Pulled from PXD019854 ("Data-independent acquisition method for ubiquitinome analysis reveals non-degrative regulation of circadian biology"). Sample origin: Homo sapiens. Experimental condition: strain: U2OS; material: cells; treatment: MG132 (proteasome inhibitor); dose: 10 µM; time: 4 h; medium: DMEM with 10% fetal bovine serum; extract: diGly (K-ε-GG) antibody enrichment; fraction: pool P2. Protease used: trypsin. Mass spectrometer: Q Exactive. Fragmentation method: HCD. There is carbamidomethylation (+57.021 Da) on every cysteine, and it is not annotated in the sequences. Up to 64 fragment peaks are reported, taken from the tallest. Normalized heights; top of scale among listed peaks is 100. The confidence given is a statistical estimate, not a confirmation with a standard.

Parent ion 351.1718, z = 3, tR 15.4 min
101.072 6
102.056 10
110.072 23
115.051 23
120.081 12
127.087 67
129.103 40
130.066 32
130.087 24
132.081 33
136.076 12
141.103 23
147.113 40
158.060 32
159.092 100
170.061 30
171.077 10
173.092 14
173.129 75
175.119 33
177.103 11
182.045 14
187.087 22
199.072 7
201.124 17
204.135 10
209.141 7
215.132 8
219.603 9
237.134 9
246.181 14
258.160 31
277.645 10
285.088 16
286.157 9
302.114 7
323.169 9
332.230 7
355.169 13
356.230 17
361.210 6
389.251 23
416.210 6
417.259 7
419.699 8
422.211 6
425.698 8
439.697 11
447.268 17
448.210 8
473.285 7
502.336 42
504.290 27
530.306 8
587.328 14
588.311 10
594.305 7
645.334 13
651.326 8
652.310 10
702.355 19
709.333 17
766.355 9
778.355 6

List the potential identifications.
VWDM(ox)SK(gg)R (prob. 99%)

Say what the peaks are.
159.09	imm W
175.12	y1
258.16	a2
286.16	b2
417.26	y2
504.29	y3
587.33	y4-64
651.33	y4
702.36	y5-64
766.36	y5